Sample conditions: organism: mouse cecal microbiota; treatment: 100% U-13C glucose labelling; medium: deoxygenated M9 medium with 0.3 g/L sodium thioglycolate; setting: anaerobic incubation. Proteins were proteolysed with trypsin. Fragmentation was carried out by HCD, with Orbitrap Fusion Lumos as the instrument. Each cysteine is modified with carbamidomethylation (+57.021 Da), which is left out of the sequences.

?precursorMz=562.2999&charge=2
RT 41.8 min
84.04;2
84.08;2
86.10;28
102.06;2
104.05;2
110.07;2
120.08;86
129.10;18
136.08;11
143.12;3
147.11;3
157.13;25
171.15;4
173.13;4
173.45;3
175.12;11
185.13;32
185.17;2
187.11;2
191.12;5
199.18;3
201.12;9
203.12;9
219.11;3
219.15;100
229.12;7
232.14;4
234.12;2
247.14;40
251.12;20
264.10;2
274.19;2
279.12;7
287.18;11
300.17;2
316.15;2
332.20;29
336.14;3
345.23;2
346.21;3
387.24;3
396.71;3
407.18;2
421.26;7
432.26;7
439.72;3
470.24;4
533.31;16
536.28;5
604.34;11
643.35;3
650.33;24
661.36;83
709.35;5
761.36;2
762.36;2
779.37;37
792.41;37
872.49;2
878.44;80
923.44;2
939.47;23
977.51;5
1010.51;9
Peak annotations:
86.10  immonium L/I
104.05  immonium M
120.08  immonium F
157.13  a2
173.13  int SI-CO
175.12  y1
185.13  b2
191.12  int AF-CO
201.12  int SI
219.11  int AF
232.14  y2
251.12  int FM-CO
279.12  int FM
332.20  b3
336.14  int FMG
345.23  y3
396.71  y8++
407.18  int AFMG
432.26  y4
470.24  y9++
533.31  y5
604.34  y6
643.35  y7-H2O
661.36  y7
792.41  y8
939.47  y9
1010.51  y10
Ranking: {"IAFMGATSIGR": "99%"}
Chemical formula: C49H82N14O14S
Mass error: -0.3 ppm
Bond coverage: 10 of 10
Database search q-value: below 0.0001
Observed mass: 1122.585 Da
Likely also present: FVVENDFVR, 2+, precursor 562.79. Ions: b2 247.14, y2 274.19, b3 346.21, y3 421.26, y4 536.28, y5 650.33, y6 779.37, y7 878.44, y8 977.51